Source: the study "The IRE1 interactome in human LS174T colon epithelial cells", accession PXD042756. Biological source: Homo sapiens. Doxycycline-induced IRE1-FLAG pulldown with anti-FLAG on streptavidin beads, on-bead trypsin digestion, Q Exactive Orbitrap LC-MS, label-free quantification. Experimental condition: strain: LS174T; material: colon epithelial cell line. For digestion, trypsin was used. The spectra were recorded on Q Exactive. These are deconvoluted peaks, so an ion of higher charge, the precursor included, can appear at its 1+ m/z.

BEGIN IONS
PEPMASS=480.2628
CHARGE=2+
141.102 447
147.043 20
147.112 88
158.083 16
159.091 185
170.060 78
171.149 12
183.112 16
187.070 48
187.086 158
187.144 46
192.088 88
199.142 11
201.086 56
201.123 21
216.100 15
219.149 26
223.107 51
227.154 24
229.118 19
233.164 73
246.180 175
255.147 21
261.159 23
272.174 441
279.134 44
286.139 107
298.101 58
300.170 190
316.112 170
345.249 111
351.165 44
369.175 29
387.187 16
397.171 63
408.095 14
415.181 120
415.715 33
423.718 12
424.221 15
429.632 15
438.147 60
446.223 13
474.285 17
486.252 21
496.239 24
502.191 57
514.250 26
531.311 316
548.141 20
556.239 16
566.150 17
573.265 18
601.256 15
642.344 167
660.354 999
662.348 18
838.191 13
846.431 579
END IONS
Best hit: LWEGEVVK, 99%
Mods: none; Molecular formula: C45H70N10O13; Calculated mass: 958.5124 Da; Error: -1.4 ppm; Explained intensity: 70%; Bonds covered: 7 of 7; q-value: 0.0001; Species: Homo sapiens; Observed mass: 958.511 Da; Peptide ends: one end was not made by the enzyme; Residues the ladder does not order: none
Annotation:
| m/z | ion |
|---|---|
| 660.35 | y6 |
| 846.43 | y7 |
| 272.17 | a2 |
| 531.31 | y5 |
| 300.17 | b2 |
| 159.09 | imm(W) |
| 246.18 | y2 |
| 316.11 | internal EGE |
| 642.34 | y6-H2O |
| 415.18 | internal EGEV |
| 345.25 | y3 |
| 286.14 | internal GEV |
| 147.11 | y1 |
| 298.10 | internal EGE-H2O |
| 502.19 | internal WEGE |
| 187.07 | internal EG |
| 201.12 | internal EV-CO |
| 229.12 | internal EV |
| 474.29 | y4 |
| 171.15 | internal VV-CO |
| 423.72 | y7++ |
| 199.14 | internal VV |